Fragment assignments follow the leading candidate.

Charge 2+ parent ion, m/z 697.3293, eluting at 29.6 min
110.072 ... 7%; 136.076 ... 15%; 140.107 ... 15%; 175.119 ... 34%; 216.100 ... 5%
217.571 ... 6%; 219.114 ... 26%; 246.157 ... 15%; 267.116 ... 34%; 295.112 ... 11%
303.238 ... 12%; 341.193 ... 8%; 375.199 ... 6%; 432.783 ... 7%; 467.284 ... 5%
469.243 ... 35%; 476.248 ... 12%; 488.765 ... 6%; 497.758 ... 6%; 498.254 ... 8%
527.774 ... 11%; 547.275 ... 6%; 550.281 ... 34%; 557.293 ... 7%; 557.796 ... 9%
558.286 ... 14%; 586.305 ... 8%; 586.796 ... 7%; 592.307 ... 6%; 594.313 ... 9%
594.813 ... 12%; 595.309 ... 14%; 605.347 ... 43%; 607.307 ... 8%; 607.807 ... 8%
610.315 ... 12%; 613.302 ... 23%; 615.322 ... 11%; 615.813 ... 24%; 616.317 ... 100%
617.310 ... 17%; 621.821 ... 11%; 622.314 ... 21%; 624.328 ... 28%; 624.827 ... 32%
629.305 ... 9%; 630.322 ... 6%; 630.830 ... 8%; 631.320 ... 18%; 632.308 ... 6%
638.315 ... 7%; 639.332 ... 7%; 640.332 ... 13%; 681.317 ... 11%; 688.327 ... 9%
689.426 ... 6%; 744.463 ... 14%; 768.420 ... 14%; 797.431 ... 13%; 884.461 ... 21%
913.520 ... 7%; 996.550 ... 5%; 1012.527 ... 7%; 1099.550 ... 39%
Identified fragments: 1099.550 [y9], 267.116 [a2], 550.281 [y9++], 175.119 [y1], 613.302 [y5], 884.461 [y7], 246.157 [y2], 136.076 [immonium Y], 797.431 [y6], 476.248 [y4], 295.112 [b2], 688.327 [precursor-H2O++], 498.254 [y8-NH3++], 110.072 [immonium H], 1012.527 [y8], 375.199 [y3], 497.758 [y8-H2O++]
First choice: YMSQSK[Propionyl]HTEAR [highly likely]
Modified residues: propionylation on K6
Formula: C58H92N18O20S
Monoisotopic mass: 1392.6456 Da
Mass error: -1.1 ppm
Intensity explained: 30%
Cleavages seen: 9 of 10
Protein: Golgi to ER traffic protein 4 homolog (GET4, Q7L5D6)
Residues: 53-63
Stretches of unproven order: Y1-M2

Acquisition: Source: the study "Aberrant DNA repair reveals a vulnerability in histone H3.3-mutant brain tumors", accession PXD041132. The sample was sourced from Homo sapiens. Experimental condition: strain: U2OS; material: cells (histone gel bands from total extract). The sample was digested using trypsin. Fragment spectra were generated by HCD and measured on Q Exactive HF.